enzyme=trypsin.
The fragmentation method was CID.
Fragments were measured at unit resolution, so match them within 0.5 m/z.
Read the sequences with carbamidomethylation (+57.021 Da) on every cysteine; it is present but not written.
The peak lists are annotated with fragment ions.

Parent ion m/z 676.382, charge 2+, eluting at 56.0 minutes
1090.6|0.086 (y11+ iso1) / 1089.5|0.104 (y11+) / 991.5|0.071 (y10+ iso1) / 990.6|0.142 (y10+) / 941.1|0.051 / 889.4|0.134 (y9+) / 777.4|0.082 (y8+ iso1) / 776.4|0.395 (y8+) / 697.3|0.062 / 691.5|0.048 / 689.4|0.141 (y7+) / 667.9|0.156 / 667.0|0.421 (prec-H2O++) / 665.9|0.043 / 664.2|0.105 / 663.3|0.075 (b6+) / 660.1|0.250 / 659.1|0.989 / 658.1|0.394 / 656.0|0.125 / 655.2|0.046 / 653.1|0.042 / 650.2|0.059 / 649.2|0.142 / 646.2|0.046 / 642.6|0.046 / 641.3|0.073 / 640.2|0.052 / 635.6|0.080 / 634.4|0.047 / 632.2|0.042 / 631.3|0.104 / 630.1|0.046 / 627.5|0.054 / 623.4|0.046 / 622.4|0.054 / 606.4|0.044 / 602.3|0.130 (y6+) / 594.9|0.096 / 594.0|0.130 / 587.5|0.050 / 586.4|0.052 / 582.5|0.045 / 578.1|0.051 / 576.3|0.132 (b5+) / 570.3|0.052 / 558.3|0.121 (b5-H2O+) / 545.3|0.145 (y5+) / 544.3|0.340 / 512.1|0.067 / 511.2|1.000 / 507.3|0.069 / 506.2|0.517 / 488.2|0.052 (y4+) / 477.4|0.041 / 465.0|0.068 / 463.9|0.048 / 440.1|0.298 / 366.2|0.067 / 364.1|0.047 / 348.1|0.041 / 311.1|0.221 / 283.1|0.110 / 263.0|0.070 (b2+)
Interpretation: YVVTLSSGGSILR (99%)
PTMs: none
Molecular formula: C60H102N16O19
Measured neutral mass: 1350.749 Da